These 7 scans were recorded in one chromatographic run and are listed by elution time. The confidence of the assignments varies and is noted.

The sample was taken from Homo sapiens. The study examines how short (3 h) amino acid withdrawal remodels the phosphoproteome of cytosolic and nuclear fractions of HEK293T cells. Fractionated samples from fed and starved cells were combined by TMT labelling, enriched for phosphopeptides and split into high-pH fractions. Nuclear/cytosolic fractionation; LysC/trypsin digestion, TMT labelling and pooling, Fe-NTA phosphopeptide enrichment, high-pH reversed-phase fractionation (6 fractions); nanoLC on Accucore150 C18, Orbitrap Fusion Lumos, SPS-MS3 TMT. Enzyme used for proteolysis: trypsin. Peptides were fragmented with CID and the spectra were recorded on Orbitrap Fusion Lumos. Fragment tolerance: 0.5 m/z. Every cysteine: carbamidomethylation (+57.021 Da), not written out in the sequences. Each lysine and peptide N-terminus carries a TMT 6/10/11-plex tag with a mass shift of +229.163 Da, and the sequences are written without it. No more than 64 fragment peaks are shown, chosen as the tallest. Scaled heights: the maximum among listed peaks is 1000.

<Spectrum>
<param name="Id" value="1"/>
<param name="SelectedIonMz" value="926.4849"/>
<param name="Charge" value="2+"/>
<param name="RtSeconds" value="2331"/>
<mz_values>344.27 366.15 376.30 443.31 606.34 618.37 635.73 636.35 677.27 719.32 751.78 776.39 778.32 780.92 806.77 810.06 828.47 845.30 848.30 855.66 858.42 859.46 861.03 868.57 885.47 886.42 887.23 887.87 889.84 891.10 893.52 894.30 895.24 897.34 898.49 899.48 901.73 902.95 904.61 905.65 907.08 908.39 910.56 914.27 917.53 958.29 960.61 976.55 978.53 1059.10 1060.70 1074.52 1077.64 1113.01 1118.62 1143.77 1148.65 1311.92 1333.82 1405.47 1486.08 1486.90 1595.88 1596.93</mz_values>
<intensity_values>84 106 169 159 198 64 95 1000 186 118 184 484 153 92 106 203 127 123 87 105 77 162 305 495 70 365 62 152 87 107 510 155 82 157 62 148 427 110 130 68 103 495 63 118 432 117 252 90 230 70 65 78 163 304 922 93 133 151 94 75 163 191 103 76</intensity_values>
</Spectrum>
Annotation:
344.27 → b1
376.30 → y1
443.31 → b2
606.34 → b3
618.37 → y3-18
636.35 → y3
677.27 → b4
719.32 → y4-98
776.39 → y5-98
778.32 → b5
917.53 → precursor-18^2
960.61 → b7-18
976.55 → y7-98
978.53 → b7
1074.52 → y7
1077.64 → y8-98
1118.62 → b9-98
1148.65 → y9-98
Call: NVYATTVGT(ph)PYK
Est. probability: 0.98
Share of listed intensity explained: 40%

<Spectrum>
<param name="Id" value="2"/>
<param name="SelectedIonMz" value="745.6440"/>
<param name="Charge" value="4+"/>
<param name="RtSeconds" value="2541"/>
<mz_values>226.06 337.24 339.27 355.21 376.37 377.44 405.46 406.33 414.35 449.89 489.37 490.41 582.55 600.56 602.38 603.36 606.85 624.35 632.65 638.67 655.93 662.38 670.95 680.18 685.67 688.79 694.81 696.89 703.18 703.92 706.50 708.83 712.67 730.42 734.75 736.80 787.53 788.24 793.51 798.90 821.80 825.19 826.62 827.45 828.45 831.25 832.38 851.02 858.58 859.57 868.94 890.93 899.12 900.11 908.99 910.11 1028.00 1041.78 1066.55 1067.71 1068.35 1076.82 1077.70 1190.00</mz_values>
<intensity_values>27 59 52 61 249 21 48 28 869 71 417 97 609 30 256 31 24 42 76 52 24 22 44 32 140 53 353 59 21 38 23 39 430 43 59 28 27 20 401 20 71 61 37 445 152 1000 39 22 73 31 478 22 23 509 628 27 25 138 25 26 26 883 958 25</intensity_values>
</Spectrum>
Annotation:
376.37 → y1
377.44 → y1 iso1
414.35 → y5^2
489.37 → y2
490.41 → y2 iso1
582.55 → y9^2
602.38 → y3
603.36 → y3 iso1
685.67 → b15-98^3
694.81 → b14^3
730.42 → y4
793.51 → b17^3
827.45 → y5
828.45 → y5 iso1
831.25 → b18^3
858.58 → b10^2
868.94 → b19^3
900.11 → b11-18^2
908.99 → b11^2
1028.00 → b15-98^2
1041.78 → b14^2
1066.55 → y8
1076.82 → b16-98^2 or b15^2
Call: KRESESES(ph)DETPPAAPQLIK
Est. probability: 0.35
Other contenders: KRESES(ph)ESDETPPAAPQLIK (0.35); KRES(ph)ESESDETPPAAPQLIK (0.15); KRESESESDET(ph)PPAAPQLIK (0.15)
Localization is not certain.

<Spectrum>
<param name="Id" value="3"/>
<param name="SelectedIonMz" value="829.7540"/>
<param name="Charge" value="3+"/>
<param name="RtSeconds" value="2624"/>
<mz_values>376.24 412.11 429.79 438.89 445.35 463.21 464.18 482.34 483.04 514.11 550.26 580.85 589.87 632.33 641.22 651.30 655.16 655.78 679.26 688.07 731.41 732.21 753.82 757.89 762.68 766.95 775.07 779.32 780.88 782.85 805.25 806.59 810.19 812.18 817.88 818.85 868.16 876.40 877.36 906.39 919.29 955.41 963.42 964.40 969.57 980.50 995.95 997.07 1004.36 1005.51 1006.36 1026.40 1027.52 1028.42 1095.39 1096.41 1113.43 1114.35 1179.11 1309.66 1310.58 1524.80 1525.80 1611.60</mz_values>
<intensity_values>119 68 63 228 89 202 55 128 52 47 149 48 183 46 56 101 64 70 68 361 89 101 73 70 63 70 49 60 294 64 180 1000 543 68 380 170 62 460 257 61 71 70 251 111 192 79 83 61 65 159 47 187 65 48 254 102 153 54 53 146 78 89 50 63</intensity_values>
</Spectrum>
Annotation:
376.24 → y1
412.11 → b2-98
438.89 → y6^2
463.21 → y2
464.18 → y2 iso1
482.34 → y7^2
550.26 → y3
580.85 → y9-18^2
589.87 → y9^2
651.30 → y4
655.16 → b10^2
688.07 → y11^2
731.41 → y12^2
753.82 → b12-18^2
766.95 → y13^2
779.32 → y5
806.59 → b13^2
876.40 → y6
877.36 → y6 iso1
955.41 → b6
963.42 → y7
964.40 → y7 iso1
969.57 → b16^2
980.50 → y17-18^2
1026.40 → b7
1027.52 → b7 iso1
1095.39 → b8-18
1113.43 → b8
1114.35 → b8 iso1
1309.66 → b10
1310.58 → b10 iso1
1524.80 → b12
1525.80 → b12 iso1
1611.60 → b13
Call: LS(ph)PQGYASPVSQSPQTSSK
Est. probability: 0.55
Other contenders: LSPQGY(ph)ASPVSQSPQTSSK (0.40)
Localization is not certain.

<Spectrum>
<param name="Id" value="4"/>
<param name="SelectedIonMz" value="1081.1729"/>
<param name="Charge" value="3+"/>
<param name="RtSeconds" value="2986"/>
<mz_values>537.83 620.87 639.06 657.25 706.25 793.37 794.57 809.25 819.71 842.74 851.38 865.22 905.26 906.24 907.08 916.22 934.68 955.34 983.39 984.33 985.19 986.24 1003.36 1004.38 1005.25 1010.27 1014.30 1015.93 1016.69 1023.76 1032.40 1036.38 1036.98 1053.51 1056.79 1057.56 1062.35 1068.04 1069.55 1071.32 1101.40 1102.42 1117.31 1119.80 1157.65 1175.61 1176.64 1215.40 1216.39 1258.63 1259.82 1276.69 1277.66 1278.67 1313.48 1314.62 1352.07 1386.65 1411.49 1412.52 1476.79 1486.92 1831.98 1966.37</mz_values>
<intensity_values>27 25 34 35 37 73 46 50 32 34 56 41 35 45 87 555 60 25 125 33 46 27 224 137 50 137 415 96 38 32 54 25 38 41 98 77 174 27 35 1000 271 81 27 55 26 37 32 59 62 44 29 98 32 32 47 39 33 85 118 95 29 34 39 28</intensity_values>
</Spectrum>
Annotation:
537.83 → b9^2
657.25 → y12-98^2
706.25 → y12^2
793.37 → b6
809.25 → y7-98
851.38 → b15^2
906.24 → y8-98
907.08 → b16-18^2 or y7
916.22 → b16^2
983.39 → y17^2
1003.36 → y9-98
1014.30 → b18^2
1062.35 → b19-18^2 or b19-17^2
1071.32 → b19^2
1101.40 → y9
1102.42 → y9 iso1
1117.31 → y10-98
1157.65 → b10-18
1175.61 → b10
1215.40 → y10
1258.63 → b11-18
1259.82 → b11-18 iso1
1276.69 → b11
1277.66 → b11 iso1
1313.48 → y12-98
1314.62 → y12-98 iso1
1386.65 → b25-98^2
1411.49 → y12
1412.52 → y12 iso1
1486.92 → b13
Call: HGGSPQPLATTPLSQEPVNPPS(ph)EAS(ph)PTR
Est. probability: 0.65
Other contenders: HGGSPQPLATTPLSQEPVNPPSEAS(ph)PT(ph)R (0.25); HGGSPQPLATTPLSQEPVNPPS(ph)EASPT(ph)R (0.05)
Localization is not certain.

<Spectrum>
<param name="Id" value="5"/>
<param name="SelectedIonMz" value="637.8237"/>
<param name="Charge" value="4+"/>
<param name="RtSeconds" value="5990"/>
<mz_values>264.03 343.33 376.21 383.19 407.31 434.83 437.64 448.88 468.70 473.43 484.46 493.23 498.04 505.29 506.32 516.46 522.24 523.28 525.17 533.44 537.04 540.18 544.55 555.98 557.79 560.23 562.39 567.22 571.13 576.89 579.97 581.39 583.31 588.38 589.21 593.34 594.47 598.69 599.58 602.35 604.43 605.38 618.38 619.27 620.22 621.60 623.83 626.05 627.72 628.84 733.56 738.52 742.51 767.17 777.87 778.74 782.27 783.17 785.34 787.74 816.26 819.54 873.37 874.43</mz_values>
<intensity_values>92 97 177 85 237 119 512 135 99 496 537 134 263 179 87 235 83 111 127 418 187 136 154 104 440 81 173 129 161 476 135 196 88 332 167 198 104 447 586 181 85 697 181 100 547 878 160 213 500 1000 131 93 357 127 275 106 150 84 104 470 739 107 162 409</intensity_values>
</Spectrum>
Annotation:
343.33 → b1
376.21 → y1
473.43 → y2
533.44 → y7^2
588.38 → y3
589.21 → y3 iso1
620.22 → b9^2
733.56 → y11-98^2 or b11-18^2
742.51 → b11^2
777.87 → b12^2
782.27 → y11^2
819.54 → b13-98^2
Call: ILESITVS(ph)SLMAT(ph)PQDPK
Est. probability: 0.40
Other contenders: ILESITVSS(ph)LMAT(ph)PQDPK (0.35); ILES(ph)ITVSSLMAT(ph)PQDPK (0.15); ILESIT(ph)VSSLMAT(ph)PQDPK (0.05)
Localization is not certain.

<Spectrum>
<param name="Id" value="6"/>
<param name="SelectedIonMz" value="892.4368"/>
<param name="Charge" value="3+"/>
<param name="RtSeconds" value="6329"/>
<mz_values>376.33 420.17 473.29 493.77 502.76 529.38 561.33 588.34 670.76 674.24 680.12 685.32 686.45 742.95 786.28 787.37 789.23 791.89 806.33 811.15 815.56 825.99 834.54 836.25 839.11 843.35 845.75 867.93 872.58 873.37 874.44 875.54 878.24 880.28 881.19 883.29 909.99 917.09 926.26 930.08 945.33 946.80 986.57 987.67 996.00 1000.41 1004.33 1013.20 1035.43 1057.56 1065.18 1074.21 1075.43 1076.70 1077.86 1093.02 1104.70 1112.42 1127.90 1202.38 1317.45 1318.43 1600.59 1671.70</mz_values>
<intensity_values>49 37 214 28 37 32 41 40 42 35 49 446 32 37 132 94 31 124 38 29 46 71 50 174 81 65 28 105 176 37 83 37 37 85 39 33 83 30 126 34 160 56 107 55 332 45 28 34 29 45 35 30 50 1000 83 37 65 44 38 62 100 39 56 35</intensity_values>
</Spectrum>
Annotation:
473.29 → y2
502.76 → y7^2
561.33 → b3-98
588.34 → y3
670.76 → y11-18^2
685.32 → y4
686.45 → y4 iso1
786.28 → y5
791.89 → b12-18^2
836.25 → b13^2
909.99 → b14^2
926.26 → b6
945.33 → b15^2
946.80 → b16-98^2
996.00 → b16^2
1004.33 → y7
1035.43 → b17-18^2
1057.56 → y8-18
1075.43 → y8
1202.38 → b8
1317.45 → b9
1318.43 → b9 iso1
1600.59 → b12
1671.70 → b13
Call: DFS(ph)PGLFEDPSVAFATPDPK
Est. probability: 0.99
Share of listed intensity explained: 45%
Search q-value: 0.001

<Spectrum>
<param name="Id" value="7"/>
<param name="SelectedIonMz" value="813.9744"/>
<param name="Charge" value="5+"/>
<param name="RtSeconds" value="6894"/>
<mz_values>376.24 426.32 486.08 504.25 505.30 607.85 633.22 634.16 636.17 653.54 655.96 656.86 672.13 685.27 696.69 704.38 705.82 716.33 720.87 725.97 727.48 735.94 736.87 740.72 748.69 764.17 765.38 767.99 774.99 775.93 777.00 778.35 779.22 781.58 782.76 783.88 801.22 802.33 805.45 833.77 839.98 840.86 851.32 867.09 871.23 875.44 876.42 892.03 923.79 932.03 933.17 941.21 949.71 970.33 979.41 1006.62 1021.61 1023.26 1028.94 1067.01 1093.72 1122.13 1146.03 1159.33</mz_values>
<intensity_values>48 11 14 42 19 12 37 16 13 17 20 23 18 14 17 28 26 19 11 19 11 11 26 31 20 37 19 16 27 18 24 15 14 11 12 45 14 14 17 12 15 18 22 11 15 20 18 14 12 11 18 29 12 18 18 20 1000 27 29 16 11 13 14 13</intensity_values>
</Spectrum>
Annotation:
376.24 → y1
504.25 → y2
505.30 → y2 iso1
633.22 → y3
634.16 → y3 iso1
704.38 → y4
851.32 → y5
1006.62 → y16^2
Call: ALGGEDS(ph)ENEEELGDEAMMALDQSLASLFAEQK
Est. probability: 0.80
Other contenders: other (0.20)